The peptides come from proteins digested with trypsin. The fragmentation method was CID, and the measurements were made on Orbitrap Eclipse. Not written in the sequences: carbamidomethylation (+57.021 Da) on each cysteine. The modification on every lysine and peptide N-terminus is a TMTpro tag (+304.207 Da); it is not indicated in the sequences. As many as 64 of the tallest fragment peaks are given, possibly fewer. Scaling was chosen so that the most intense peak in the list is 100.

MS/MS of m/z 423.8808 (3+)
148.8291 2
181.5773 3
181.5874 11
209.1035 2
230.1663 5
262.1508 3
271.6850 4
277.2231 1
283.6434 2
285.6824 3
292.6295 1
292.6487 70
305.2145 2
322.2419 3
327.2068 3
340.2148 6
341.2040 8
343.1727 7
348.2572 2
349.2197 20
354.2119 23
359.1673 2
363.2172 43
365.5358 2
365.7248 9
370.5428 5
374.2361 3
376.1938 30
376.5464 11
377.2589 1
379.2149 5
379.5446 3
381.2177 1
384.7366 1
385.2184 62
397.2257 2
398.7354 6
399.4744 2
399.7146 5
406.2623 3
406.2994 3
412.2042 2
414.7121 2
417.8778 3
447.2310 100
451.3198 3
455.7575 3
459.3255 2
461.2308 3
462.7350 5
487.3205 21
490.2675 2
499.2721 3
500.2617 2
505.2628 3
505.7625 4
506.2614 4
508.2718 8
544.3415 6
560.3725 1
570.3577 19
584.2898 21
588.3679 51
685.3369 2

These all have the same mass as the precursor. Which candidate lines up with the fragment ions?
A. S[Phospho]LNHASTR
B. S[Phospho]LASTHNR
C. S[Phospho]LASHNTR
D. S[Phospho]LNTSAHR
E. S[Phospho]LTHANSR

E
Series b and y, matched ions: 3 for A, 3 for B, 3 for C, 3 for D and 9 for E.

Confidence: very strong, 99%
Matched peaks:
- 262.1508: y_2
- 376.1938: y_3
- 447.2310: y_4
- 584.2898: y_5
- 292.6487: y_5++
- 685.3369: y_6
- 343.1727: y_6++
- 399.7146: y_7++
- 412.2042: b_4++
- 359.1673: y_3-NH3
- 283.6434: y_5-H2O++
- 487.3205: b_2-H3PO4
- 588.3679: b_3-H3PO4
- 363.2172: b_4-H3PO4++
- 398.7354: b_5-H3PO4++
- 455.7575: b_6-H3PO4++
- 499.2721: b_7-H3PO4++
- 417.8778: p-H2O+++
- 209.1035: internal HA
- 305.2145: intact tag